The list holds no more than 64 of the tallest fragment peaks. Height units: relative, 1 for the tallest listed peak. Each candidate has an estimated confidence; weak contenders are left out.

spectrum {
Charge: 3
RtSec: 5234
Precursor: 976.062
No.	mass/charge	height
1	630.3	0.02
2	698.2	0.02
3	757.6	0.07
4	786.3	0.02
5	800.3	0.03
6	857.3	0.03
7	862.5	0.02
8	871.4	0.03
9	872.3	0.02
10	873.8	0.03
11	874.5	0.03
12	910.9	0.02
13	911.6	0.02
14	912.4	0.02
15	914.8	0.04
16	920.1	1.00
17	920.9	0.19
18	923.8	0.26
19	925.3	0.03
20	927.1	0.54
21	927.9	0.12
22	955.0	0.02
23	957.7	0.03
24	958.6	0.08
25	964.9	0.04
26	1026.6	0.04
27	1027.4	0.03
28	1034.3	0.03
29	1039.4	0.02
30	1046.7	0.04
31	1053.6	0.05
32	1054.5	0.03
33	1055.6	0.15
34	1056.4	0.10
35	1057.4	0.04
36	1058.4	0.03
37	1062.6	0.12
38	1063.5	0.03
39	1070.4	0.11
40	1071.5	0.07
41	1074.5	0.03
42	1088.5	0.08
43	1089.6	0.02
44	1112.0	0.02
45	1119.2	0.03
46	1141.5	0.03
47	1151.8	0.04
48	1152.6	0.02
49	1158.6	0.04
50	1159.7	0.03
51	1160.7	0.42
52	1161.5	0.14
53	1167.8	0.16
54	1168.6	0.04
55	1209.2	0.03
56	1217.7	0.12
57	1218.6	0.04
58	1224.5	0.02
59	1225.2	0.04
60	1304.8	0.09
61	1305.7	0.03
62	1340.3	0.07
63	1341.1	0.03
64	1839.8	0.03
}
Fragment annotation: y4+ 630.3; y7+ +TGH 925.3; y9+ +SE 1141.5; y15++ 871.4; y16++ +P 920.1; y19++ +GTI 1055.6; y20++ +L 1112.0; y21++ +P 1160.7; y22++ +N 1217.7; y23++ +C(+71.04) 1304.8; y24++ +A 1340.3; b8+ 874.5; b10+ +TI 1088.5; b7-NH3+ 800.3; b8-NH3+ 857.3; b10-H2O+ 1070.4; b12-H2O+ 1224.5; b10+ 13C 1089.6
Likeliest peptide: SC(+57.02)AC(+71.04)NPLGTIPGGNPC(+57.02)DSETGHC(+57.02)YC(+57.02)K (prob. 0.85)
Molecular formula: C116H180N36O43S5
Theoretical neutral mass: 2925.1609 Da
Matched intensity: 44%
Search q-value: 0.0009
Species: Homo sapiens
Measured neutral mass: 2925.164 Da
Residues whose order the peaks leave open: S1-C2, T9-I10, G12-D17, S18-E19, T20-H22, C23-K26

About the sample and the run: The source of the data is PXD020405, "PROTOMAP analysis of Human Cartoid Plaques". Species: Homo sapiens. Experimental condition: material: carotid atherosclerotic plaque tissue; clinical group: carotid atherosclerosis; method: SDS-PAGE in-gel tryptic digest, label-free LC-MS/MS; fraction: gel band 1. Protein cleavage by trypsin. For these spectra the fragmentation method was CID. Fragment m/z values are accurate only to about 0.5.